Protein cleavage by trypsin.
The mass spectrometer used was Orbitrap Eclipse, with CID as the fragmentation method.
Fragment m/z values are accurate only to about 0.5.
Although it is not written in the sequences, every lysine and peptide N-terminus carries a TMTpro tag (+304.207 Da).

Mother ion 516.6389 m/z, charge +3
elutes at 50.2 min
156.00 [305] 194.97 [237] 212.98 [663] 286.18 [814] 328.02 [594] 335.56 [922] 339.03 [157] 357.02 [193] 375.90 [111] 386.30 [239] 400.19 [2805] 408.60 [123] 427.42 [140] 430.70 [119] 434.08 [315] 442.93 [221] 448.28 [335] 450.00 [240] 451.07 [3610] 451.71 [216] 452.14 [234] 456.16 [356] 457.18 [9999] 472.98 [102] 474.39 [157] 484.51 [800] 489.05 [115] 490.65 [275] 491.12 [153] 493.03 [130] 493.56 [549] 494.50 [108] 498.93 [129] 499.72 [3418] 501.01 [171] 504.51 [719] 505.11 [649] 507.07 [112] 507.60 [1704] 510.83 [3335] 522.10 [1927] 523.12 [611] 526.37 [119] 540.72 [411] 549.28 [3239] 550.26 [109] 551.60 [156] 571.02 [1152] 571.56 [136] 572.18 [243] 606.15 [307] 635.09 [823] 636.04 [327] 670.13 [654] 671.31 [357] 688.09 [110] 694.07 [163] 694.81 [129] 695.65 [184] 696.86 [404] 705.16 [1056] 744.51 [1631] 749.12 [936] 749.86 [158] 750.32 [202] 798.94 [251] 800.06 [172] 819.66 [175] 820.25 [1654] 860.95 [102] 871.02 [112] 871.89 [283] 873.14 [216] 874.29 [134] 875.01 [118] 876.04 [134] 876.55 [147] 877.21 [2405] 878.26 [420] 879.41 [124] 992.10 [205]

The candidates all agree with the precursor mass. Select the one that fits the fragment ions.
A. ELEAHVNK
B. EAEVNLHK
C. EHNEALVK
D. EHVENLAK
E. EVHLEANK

Which one? D, EHVENLAK.

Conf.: very high, 99%
Explained peaks:
mz,ion
457.18,b5(2+)
451.07,y1
549.28,b7(2+)
400.19,b4(2+)
522.10,y2
571.02,b2
749.12,y4
335.56,b3(2+)
635.09,y3
286.18,b2(2+)
504.51,b6-H2O(2+)
670.13,b3
523.12,y2 M+1
671.31,b3 M+1
636.04,y3 M+1